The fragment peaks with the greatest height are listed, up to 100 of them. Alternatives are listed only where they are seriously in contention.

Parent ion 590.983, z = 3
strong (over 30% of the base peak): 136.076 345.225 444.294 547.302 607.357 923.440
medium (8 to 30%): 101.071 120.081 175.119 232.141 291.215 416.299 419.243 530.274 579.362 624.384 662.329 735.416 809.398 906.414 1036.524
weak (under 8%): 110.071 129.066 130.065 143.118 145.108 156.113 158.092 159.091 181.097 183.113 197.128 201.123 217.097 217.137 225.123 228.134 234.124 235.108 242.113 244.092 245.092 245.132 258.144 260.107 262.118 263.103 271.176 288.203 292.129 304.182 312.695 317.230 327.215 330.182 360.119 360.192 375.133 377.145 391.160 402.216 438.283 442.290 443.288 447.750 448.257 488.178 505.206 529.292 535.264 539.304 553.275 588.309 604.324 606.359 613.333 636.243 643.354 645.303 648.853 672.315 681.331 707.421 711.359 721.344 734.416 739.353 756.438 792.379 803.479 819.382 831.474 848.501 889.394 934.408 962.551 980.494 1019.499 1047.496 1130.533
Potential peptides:
#1 (+144.10)-SLVYQLNFDQMLR | 99%
Mods: an iTRAQ 4-plex tag on the N-terminus; Molecular formula: C77[13C]3H127N20[15N]O22S; Share of listed intensity explained: 82%; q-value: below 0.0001; Protein: Alpha-1,6-mannosyl-glycoprotein 2-beta-N-acetylglucosaminyltransferase (Mgat2, Q921V5); Position in protein: 88-100; Taxon: Mus musculus
Peak annotations: 101.071 imm. Q, 120.081 imm. F, 136.076 imm. Y, 145.108 tag ion, 158.092 y1-NH3, 175.119 y1, 217.137 ML-CO internal, 228.134 LN internal, 232.141 b1, 234.124 NF-CO internal, 235.108 FD-CO internal, 244.092 DQ internal, 245.132 ML internal, 260.107 QM internal, 262.118 NF internal, 263.103 FD internal, 271.176 y2-NH3, 288.203 y2, 292.129 YQ internal, 317.230 a2, 327.215 b2-H2O, 345.225 b2, 375.133 DQM internal, 377.145 NFD internal, 391.160 FDQ internal, 402.216 y3-NH3, 416.299 a3, 419.243 y3, 444.294 b3, 505.206 NFDQ internal, 529.292 y4-H2O, 530.274 y4-NH3, 547.302 y4, 579.362 a4, 607.357 b4, 645.303 y5-NH3, 662.329 y5, 707.421 a5, 735.416 b5, 809.398 y6, 831.474 b6-NH3, 848.501 b6, 906.414 y7-NH3, 923.440 y7, 962.551 b7, 1019.499 y8-NH3, 1036.524 y8

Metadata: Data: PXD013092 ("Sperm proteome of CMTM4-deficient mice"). Taxonomy: Mus musculus. Recorded for this sample: material: sperm; itraq mix: Cmtm4 knockout and wild type. Proteolytic enzyme: trypsin. Analysis was carried out on Q Exactive.